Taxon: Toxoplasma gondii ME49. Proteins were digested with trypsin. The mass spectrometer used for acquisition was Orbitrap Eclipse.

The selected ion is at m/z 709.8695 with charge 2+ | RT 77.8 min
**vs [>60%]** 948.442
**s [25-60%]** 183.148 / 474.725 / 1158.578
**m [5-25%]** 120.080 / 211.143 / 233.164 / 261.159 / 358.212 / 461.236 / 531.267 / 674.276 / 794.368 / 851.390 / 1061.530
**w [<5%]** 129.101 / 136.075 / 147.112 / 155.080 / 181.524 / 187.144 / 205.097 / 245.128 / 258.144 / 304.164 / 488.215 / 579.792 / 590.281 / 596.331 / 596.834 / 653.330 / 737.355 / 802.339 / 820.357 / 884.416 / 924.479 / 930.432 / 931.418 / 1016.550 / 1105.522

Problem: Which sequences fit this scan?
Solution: IFPLPGGFEGEQK
Confidence: near certain, 99%

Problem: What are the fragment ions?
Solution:
m/z 120.08: Imm-F
m/z 129.10: y1-H2O+
m/z 147.11: y1+
m/z 155.08: int. PG
m/z 183.15: int. PL-CO
m/z 205.10: int. GF
m/z 211.14: int. PL
m/z 233.16: a2+
m/z 245.13: int. FP
m/z 258.14: y2-NH3+
m/z 261.16: b2+
m/z 358.21: b3+
m/z 461.24: y4+
m/z 474.73: y9++
m/z 488.22: int. PGGFE
m/z 531.27: y10++
m/z 579.79: y11++
m/z 590.28: y5+
m/z 653.33: y12++
m/z 794.37: y7+
m/z 851.39: y8+
m/z 930.43: y9-H2O+
m/z 931.42: y9-NH3+
m/z 948.44: y9+
m/z 1061.53: y10+
m/z 1158.58: y11+

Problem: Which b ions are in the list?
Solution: b2 and b3.

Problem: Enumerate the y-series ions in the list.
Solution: y1, y4, y5, y7, y8, y9, y10, y11 and y12.

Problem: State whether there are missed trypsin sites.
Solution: No missed cleavages.

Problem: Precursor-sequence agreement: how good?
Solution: The theoretical m/z is 709.8694, which gives an error of +0.2 ppm.